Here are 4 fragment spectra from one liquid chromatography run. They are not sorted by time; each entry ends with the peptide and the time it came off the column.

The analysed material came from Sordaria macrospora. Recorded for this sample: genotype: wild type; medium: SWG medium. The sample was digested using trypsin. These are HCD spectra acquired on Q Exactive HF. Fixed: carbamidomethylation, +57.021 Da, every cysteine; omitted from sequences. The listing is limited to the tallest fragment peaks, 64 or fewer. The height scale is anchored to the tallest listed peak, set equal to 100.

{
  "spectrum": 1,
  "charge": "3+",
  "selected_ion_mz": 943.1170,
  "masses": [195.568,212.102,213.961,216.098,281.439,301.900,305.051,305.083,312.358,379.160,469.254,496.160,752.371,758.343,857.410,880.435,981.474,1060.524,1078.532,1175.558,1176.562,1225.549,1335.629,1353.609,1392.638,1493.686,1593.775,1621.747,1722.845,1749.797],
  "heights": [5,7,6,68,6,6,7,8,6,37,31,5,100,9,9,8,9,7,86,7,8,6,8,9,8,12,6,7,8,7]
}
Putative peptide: TNYVATTAFHEVTGEQPTQPADFFR, probability 99%
Interpreted peaks:
469.254 y3
752.371 y6
880.435 y7
981.474 y8
1078.532 y9
1335.629 y11
1392.638 y12
1493.686 y13
1175.558 y21 2+
216.098 b2
379.160 b3
1621.747 b15
1749.797 b16
1060.524 y9-H2O
RT: 65.2 min

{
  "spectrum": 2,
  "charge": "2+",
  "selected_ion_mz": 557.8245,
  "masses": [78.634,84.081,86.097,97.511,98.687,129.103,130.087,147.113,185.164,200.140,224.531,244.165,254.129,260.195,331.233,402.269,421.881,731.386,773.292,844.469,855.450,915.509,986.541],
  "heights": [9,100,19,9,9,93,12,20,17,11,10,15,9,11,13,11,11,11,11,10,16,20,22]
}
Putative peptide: KAALEAEAALK, probability 99%
Interpreted peaks:
147.113 y1
260.195 y2
331.233 y3
402.269 y4
731.386 y7
844.469 y8
915.509 y9
986.541 y10
200.140 b2
855.450 b9
129.103 y1-H2O
130.087 y1-NH3
84.081 immonium K-NH3
86.097 immonium L/I
RT: 22.5 min

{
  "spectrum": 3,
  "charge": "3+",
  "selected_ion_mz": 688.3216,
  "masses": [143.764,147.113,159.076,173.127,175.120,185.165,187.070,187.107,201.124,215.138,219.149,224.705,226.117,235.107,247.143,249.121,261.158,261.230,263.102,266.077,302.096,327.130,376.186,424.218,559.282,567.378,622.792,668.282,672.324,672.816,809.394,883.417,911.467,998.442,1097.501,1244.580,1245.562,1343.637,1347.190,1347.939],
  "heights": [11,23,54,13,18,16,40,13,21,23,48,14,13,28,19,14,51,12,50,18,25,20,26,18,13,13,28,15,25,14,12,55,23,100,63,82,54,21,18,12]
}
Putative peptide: GTGEDFLVFVDSKEDYNK, probability 99%
Interpreted peaks:
147.113 y1
261.158 y2
424.218 y3
668.282 y5
883.417 y7
998.442 y8
1097.501 y9
1244.580 y10
622.792 y10 2+
1343.637 y11
672.324 y11 2+
159.076 b2
327.130 b4-H2O
187.070 internal-GE
219.149 internal-VF-CO
235.107 internal-DF-CO
247.143 internal-VF
263.102 internal-DF
302.096 internal-GED
376.186 internal-DFL
RT: 60.9 min

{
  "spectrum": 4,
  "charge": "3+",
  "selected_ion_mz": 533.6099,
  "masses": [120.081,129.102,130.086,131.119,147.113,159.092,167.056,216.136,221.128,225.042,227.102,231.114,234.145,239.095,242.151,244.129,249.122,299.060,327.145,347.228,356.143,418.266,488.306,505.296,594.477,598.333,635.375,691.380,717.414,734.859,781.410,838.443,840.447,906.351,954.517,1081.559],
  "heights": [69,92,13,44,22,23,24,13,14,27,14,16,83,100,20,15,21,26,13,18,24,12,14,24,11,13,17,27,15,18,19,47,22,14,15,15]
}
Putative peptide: LQEFDKFWSAISK, probability 99%
Interpreted peaks:
147.113 y1
234.145 y2
347.228 y3
418.266 y4
505.296 y5
691.380 y6
838.443 y7
1081.559 y9
242.151 b2
129.102 y1-H2O
130.086 y1-NH3
216.136 y2-H2O
734.859 y12-NH3 2+
244.129 internal-DK
120.081 immonium F
159.092 immonium W
RT: 64.6 min